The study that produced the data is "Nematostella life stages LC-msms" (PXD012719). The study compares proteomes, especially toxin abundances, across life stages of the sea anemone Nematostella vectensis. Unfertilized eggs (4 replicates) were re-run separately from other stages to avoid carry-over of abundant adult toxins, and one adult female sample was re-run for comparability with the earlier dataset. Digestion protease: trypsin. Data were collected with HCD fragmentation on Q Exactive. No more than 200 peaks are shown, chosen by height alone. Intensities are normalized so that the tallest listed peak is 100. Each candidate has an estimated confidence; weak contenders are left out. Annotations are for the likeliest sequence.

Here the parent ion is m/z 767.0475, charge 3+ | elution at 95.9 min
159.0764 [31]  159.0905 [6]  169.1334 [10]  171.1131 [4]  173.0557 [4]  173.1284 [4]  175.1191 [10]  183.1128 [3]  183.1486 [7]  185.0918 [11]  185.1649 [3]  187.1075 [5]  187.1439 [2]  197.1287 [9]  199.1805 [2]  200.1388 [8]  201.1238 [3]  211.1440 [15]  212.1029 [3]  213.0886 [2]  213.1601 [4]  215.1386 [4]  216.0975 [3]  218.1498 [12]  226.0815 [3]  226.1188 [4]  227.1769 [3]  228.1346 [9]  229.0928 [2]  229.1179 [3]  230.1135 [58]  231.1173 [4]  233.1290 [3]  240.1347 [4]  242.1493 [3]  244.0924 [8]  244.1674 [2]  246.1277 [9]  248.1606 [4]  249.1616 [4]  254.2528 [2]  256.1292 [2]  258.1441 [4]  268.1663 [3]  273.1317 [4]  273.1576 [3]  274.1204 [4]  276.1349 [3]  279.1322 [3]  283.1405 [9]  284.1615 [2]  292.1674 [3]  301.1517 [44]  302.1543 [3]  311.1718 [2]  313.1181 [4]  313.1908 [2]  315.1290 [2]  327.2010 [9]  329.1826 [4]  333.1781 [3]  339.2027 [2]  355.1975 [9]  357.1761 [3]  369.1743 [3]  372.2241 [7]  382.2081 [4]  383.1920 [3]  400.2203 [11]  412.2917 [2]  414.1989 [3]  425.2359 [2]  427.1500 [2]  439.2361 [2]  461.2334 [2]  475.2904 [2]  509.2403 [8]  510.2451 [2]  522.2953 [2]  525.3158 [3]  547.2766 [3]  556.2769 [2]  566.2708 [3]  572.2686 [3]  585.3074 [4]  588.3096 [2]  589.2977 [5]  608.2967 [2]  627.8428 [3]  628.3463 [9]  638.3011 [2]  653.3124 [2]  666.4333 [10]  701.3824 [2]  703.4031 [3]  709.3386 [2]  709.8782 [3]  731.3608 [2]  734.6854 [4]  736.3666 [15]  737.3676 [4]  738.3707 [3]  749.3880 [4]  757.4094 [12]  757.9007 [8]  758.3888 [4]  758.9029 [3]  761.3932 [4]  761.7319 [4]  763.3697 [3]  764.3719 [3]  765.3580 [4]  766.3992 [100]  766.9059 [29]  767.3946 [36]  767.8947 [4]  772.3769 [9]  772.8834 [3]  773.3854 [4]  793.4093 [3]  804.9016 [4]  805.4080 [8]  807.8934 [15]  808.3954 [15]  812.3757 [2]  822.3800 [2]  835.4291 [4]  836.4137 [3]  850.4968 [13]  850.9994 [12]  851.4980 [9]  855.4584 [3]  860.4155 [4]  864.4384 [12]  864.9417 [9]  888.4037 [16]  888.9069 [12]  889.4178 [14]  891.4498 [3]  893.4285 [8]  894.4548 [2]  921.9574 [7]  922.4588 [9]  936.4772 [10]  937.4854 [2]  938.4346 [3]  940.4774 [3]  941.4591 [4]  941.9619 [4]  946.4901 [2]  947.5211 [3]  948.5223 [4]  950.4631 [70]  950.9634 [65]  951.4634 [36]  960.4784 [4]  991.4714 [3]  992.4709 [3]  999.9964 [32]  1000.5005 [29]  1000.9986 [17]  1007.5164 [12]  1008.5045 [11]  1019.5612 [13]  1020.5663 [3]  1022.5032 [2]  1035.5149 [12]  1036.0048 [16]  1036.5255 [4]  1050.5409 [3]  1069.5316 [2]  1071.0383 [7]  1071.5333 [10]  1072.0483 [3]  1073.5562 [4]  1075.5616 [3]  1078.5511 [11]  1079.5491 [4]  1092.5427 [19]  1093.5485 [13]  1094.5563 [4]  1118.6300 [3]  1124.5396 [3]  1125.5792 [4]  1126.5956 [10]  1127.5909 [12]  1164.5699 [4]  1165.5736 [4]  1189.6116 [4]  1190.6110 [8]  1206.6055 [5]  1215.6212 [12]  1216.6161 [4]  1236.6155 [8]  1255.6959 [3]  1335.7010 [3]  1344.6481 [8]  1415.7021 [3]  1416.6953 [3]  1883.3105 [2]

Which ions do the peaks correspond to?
[(218.1498, "y2 +AK"), (333.1781, "y3 +D"), (461.2334, "y4 +Q"), (589.2977, "y5 +Q"), (736.3666, "y6 +F"), (835.4291, "y7 +V"), (936.4772, "y8 +T"), (1007.5164, "y9 +A"), (1078.5511, "y10 +A"), (1215.6212, "y11 +H"), (1344.6481, "y12 +E"), (1415.7021, "y13 +A"), (772.3769, "y14++ +Q"), (807.8934, "y15++ +A"), (864.4384, "y16++ +L"), (921.9574, "y17++ +D"), (950.4631, "y18++ +G"), (999.9964, "y19++ +V"), (1035.5149, "y20++ +A"), (1071.0383, "y21++ +A"), (159.0764, "b2 +SA"), (230.1135, "b3 +A"), (301.1517, "b4 +A"), (400.2203, "b5 +V"), (572.2686, "b7 +GD"), (200.1388, "y2-H2O"), (201.1238, "y2-NH3"), (763.3697, "y14-H2O++"), (941.4591, "y18-H2O++"), (991.4714, "y19-NH3++"), (212.1029, "b3-H2O"), (283.1405, "b4-H2O"), (382.2081, "b5-H2O"), (439.2361, "b6-H2O"), (638.3011, "b14-NH3++"), (273.1576, "a4"), (372.2241, "a5"), (171.1131, "internal AV"), (173.0557, "internal GD"), (216.0975, "internal QD-CO"), (228.1346, "internal AVG"), (229.1179, "internal DL"), (242.1493, "internal AAV"), (244.0924, "internal QD"), (276.1349, "internal FQ"), (315.1290, "internal QDA"), (357.1761, "internal GDLA"), (231.1173, "b3 iso1"), (302.1543, "b4 iso1"), (737.3676, "y6 iso1"), (738.3707, "y6 iso2"), (772.8834, "y14++ iso1"), (773.3854, "y14++ iso2"), (808.3954, "y15++ iso1"), (864.9417, "y16++ iso1"), (922.4588, "y17++ iso1"), (937.4854, "y8 iso1"), (941.9619, "y18-H2O++ iso1"), (950.9634, "y18++ iso1"), (951.4634, "y18++ iso2"), (1000.5005, "y19++ iso1"), (1000.9986, "y19++ iso2"), (1071.5333, "y21++ iso1"), (1079.5491, "y10 iso1"), (1216.6161, "y11 iso1"), (1416.6953, "y13 iso1")]

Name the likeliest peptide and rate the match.
SAAAVGDLAQAEHAATVFQQDAK
Confidence: near certain